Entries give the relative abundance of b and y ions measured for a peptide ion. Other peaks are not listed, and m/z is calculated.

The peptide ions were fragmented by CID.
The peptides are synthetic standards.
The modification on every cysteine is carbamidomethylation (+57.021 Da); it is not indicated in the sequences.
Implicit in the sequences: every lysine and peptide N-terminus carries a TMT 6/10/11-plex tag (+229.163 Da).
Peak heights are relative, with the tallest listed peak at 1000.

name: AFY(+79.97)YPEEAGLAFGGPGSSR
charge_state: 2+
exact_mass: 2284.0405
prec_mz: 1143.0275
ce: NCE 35
mz_array: [406.20, 448.28, 474.75, 503.26, 538.78, 560.28, 617.30, 691.31, 716.35, 764.37, 797.88, 835.41, 854.37, 919.39, 948.49, 951.42, 992.93, 1005.51, 1076.55, 1080.46, 1205.59, 1209.51, 1280.54, 1334.63, 1337.57, 1431.69, 1450.65, 1521.69, 1594.75, 1668.75, 1725.78, 1782.80, 1837.78, 1936.87, 1984.85]
intensity_array: [10, 180, 30, 120, 10, 90, 210, 310, 30, 350, 10, 430, 700, 20, 140, 30, 30, 400, 710, 520, 360, 410, 280, 50, 130, 1000, 270, 310, 320, 170, 100, 90, 60, 10, 150]
assignment: ["y4", "b2", "y10(2+)", "y5", "y12(2+)", "y6", "y7", "b3", "y15(2+)", "y8", "y16(2+)", "y9", "b4", "y17(2+)", "y10", "b5", "y18(2+)", "y11", "y12", "b6", "y13", "b7", "b8", "y14", "b9", "y15", "b10", "b11", "y16", "b12", "b13", "b14", "y17", "b16", "y18"]

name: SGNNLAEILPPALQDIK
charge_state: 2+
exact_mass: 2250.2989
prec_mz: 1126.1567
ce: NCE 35
mz_array: [376.28, 488.27, 489.36, 602.31, 604.39, 715.39, 732.45, 733.45, 768.96, 786.43, 845.53, 915.47, 916.57, 1013.62, 1028.56, 1110.67, 1141.64, 1223.76, 1238.69, 1336.84, 1406.78, 1465.88, 1519.87, 1536.92, 1647.93, 1650.00, 1762.95, 1764.05, 1876.04]
intensity_array: [50, 30, 210, 80, 40, 120, 50, 10, 10, 130, 60, 420, 170, 90, 670, 1000, 830, 290, 30, 110, 20, 90, 30, 90, 20, 20, 100, 70, 40]
assignment: ["y1", "b3", "y2", "b4", "y3", "b5", "y4", "y11(2+)", "y12(2+)", "b6", "y5", "b7", "y6", "y7", "b8", "y8", "b9", "y9", "b10", "y10", "b12", "y11", "b13", "y12", "b14", "y13", "b15", "y14", "b16"]

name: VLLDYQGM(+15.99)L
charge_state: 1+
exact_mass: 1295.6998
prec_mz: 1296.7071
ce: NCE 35
mz_array: [442.32, 555.41, 627.28, 670.43, 742.31, 833.50, 855.39, 961.56, 968.48, 1018.58, 1165.61]
intensity_array: [100, 190, 10, 1000, 10, 360, 30, 780, 90, 340, 430]
assignment: ["b2", "b3", "y5", "b4", "y6", "b5", "y7", "b6", "y8", "b7", "b8"]

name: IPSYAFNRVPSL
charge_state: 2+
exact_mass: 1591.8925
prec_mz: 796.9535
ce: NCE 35
mz_array: [316.19, 343.25, 527.34, 571.36, 589.83, 625.83, 639.36, 685.40, 687.89, 690.40, 731.41, 761.44, 832.47, 903.50, 908.51, 1022.55, 1066.57, 1153.60, 1250.65, 1277.72]
intensity_array: [30, 250, 10, 10, 100, 30, 60, 20, 10, 20, 20, 40, 30, 40, 20, 20, 20, 10, 1000, 20]
assignment: ["y3", "b1", "b3", "y5", "b8(2+)", "y11(2+)", "b9(2+)", "y6", "b10(2+)", "b4", "b11(2+)", "b5", "y7", "y8", "b6", "b7", "y9", "y10", "y11", "b9"]

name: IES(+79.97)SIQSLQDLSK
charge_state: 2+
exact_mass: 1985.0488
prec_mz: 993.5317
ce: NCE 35
mz_array: [343.25, 376.28, 463.31, 472.30, 574.33, 576.39, 639.30, 674.39, 691.42, 726.33, 819.48, 822.41, 839.41, 932.56, 967.47, 1019.59, 1054.50, 1147.65, 1167.59, 1260.74, 1295.64, 1347.77, 1410.67, 1514.77, 1523.76, 1610.79, 1643.81]
intensity_array: [130, 270, 230, 340, 10, 1000, 10, 80, 340, 20, 390, 30, 160, 280, 400, 660, 20, 410, 20, 190, 170, 680, 460, 150, 130, 20, 20]
assignment: ["b1", "y1", "y2", "b2", "y8(2+)", "y3", "b3", "y10(2+)", "y4", "b4", "y5", "y12(2+)", "b5", "y6", "b6", "y7", "b7", "y8", "b8", "y9", "b9", "y10", "b10", "y11", "b11", "b12", "y12"]

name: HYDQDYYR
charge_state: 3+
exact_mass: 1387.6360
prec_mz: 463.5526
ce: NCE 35
mz_array: [175.12, 184.12, 251.13, 265.65, 308.64, 323.16, 338.18, 367.23, 372.67, 387.19, 430.18, 444.71, 501.25, 511.71, 526.24, 530.29, 607.77, 616.27, 645.32, 744.33, 773.38, 859.36]
intensity_array: [210, 20, 50, 40, 30, 970, 150, 410, 70, 390, 90, 1000, 310, 90, 70, 90, 100, 510, 160, 310, 10, 80]
assignment: ["y1", "b1(2+)", "y3(2+)", "b2(2+)", "y4(2+)", "b3(2+)", "y2", "b1", "y5(2+)", "b4(2+)", "y6(2+)", "b5(2+)", "y3", "y7(2+)", "b6(2+)", "b2", "b7(2+)", "y4", "b3", "y5", "b4", "y6"]

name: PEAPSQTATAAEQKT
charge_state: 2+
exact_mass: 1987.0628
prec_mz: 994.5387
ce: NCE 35
mz_array: [456.27, 477.32, 489.28, 527.30, 605.38, 624.36, 731.39, 734.42, 766.91, 805.46, 839.45, 876.50, 935.01, 940.49, 977.55, 1011.53, 1048.58, 1112.58, 1149.63, 1254.65, 1277.69, 1364.72, 1383.70, 1461.77, 1511.75, 1532.81]
intensity_array: [370, 87, 87, 543, 174, 87, 65, 196, 43, 217, 304, 283, 848, 500, 1000, 43, 130, 22, 152, 43, 22, 87, 283, 587, 87, 174]
assignment: ["b2", "y2", "y7(2+)", "b3", "y3", "b4", "y12(2+)", "y4", "y13(2+)", "y5", "b6", "y6", "b14(2+)", "b7", "y7", "b8", "y8", "b9", "y9", "b11", "y10", "y11", "b12", "y12", "b13", "y13"]

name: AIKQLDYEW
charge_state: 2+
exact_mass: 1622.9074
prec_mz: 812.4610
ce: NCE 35
mz_array: [301.21, 414.29, 450.31, 506.85, 564.36, 645.89, 662.36, 710.42, 725.31, 771.55, 899.61, 1012.69, 1127.72, 1210.63, 1290.78, 1323.71]
intensity_array: [30, 40, 50, 80, 1000, 190, 20, 590, 20, 30, 20, 20, 30, 40, 20, 10]
assignment: ["b1", "b2", "b4(2+)", "b5(2+)", "b6(2+)", "b7(2+)", "y8(2+)", "b8(2+)", "y5", "b3", "b4", "b5", "b6", "y7", "b7", "y8"]

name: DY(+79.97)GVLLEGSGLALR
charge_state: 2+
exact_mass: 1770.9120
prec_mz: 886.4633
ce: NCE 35
mz_array: [288.20, 345.20, 359.24, 472.32, 529.35, 588.23, 592.85, 616.38, 645.25, 673.40, 744.32, 802.44, 857.40, 915.53, 970.48, 1028.61, 1099.53, 1127.68, 1156.55, 1184.70, 1243.58, 1300.60, 1413.69, 1427.73, 1484.72, 1597.81]
intensity_array: [40, 180, 70, 40, 120, 90, 10, 100, 110, 1000, 450, 500, 670, 410, 490, 420, 710, 70, 110, 170, 20, 50, 130, 200, 140, 170]
assignment: ["y2", "b1", "y3", "y4", "y5", "b2", "y12(2+)", "y6", "b3", "y7", "b4", "y8", "b5", "y9", "b6", "y10", "b7", "y11", "b8", "y12", "b9", "b10", "b11", "y13", "b12", "b13"]

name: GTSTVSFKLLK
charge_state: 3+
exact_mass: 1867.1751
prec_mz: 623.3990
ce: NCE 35
mz_array: [188.64, 287.19, 376.28, 388.24, 475.27, 480.35, 489.36, 553.89, 576.32, 597.40, 602.44, 633.88, 646.94, 675.39, 690.42, 697.46, 740.98, 746.96, 762.42, 791.50, 909.49, 959.70, 1106.77, 1193.80, 1292.87, 1379.83, 1480.95]
intensity_array: [30, 70, 680, 100, 80, 250, 530, 410, 220, 780, 640, 970, 140, 280, 970, 190, 240, 1000, 190, 270, 80, 80, 40, 90, 10, 10, 10]
assignment: ["y1(2+)", "b1", "y1", "b2", "b3", "y4(2+)", "y2", "y5(2+)", "b4", "y6(2+)", "y3", "b8(2+)", "y7(2+)", "b5", "b9(2+)", "y8(2+)", "y9(2+)", "b10(2+)", "b6", "y10(2+)", "b7", "y4", "y5", "y6", "y7", "b9", "y9"]

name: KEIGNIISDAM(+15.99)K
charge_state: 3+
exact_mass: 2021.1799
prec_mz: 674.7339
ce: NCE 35
mz_array: [358.74, 376.28, 415.28, 500.81, 523.31, 557.36, 594.35, 613.90, 653.87, 657.41, 709.38, 714.93, 716.47, 750.45, 796.41, 823.96, 909.49, 1113.70]
intensity_array: [30, 40, 10, 150, 20, 240, 50, 220, 1000, 70, 20, 200, 50, 70, 80, 20, 30, 10]
assignment: ["b2(2+)", "y1", "b3(2+)", "b5(2+)", "y2", "b6(2+)", "y3", "b7(2+)", "y10(2+)", "b8(2+)", "y4", "b9(2+)", "b2", "b10(2+)", "y5", "b11(2+)", "y6", "b6"]

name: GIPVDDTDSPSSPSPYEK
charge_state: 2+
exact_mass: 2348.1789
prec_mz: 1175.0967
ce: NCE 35
mz_array: [376.28, 400.28, 505.32, 596.40, 668.38, 711.42, 765.43, 826.45, 852.47, 927.50, 949.52, 975.46, 1036.55, 1042.53, 1123.58, 1129.56, 1220.64, 1307.67, 1313.64, 1400.67, 1422.69, 1497.73, 1523.74, 1584.76, 1638.77, 1753.80, 1844.88, 1949.92, 1973.92]
intensity_array: [60, 240, 50, 60, 20, 510, 310, 460, 40, 30, 630, 50, 200, 1000, 120, 220, 340, 900, 60, 140, 60, 10, 340, 70, 290, 50, 20, 210, 50]
assignment: ["y1", "b2", "y2", "b4", "y3", "b5", "y4", "b6", "y5", "b7", "y6", "y16(2+)", "y7", "b8", "y8", "b9", "y9", "y10", "b11", "b12", "y11", "b13", "y12", "b14", "y13", "y14", "b16", "y16", "b17"]

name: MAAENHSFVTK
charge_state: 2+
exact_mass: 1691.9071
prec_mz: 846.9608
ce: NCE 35
mz_array: [361.21, 376.28, 405.75, 432.25, 442.22, 474.28, 477.32, 485.73, 503.28, 531.30, 559.27, 576.39, 595.82, 608.80, 631.34, 632.33, 659.33, 666.86, 723.46, 746.37, 810.49, 883.43, 947.55, 970.46, 1061.59, 1117.53, 1190.64, 1216.60, 1261.67, 1317.65, 1332.71]
intensity_array: [370, 390, 20, 440, 40, 10, 820, 60, 400, 20, 40, 450, 10, 40, 80, 770, 40, 170, 540, 710, 1000, 500, 550, 290, 610, 270, 270, 390, 270, 70, 280]
assignment: ["b1", "y1", "y5(2+)", "b2", "b6(2+)", "y6(2+)", "y2", "b7(2+)", "b3", "y7(2+)", "b8(2+)", "y3", "y8(2+)", "b9(2+)", "y9(2+)", "b4", "b10(2+)", "y10(2+)", "y4", "b5", "y5", "b6", "y6", "b7", "y7", "b8", "y8", "b9", "y9", "b10", "y10"]